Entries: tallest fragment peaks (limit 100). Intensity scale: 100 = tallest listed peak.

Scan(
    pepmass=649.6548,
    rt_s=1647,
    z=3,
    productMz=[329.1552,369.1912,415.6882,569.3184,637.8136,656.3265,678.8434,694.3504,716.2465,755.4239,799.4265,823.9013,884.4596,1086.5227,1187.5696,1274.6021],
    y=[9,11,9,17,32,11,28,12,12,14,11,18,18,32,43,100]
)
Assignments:
  569.3184 y(5)
  755.4239 y(7) +SV
  884.4596 y(8) +E
  1086.5227 y(10) +DS
  1187.5696 y(11) +T
  1274.6021 y(12) +S
  637.8136 y(12)(2+)
  694.3504 y(13)(2+) +I
  823.9013 y(16)(2+) +SAT
Putative IDs:
1. AAASSATISTDSESVSLGHR (very likely)
Mods: none | Calculated mass: 1945.9341 Da | Precursor mass error: +4.3 ppm | Intensity explained: 76% | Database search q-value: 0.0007 | Specificity: one end was not made by the enzyme | Stretches of unproven order: A1-S4, S5-T7, D11-S12, S14-V15, S16-R20

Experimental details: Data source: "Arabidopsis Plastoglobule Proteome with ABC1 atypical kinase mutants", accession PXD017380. In terms of species, the sample is from Arabidopsis thaliana. Experimental condition: strain: Col-0; time: 2.5 weeks growth; medium: soil, 16 hour photoperiod. The protein sample was treated with trypsin for digestion. MS/MS acquired on Q Exactive.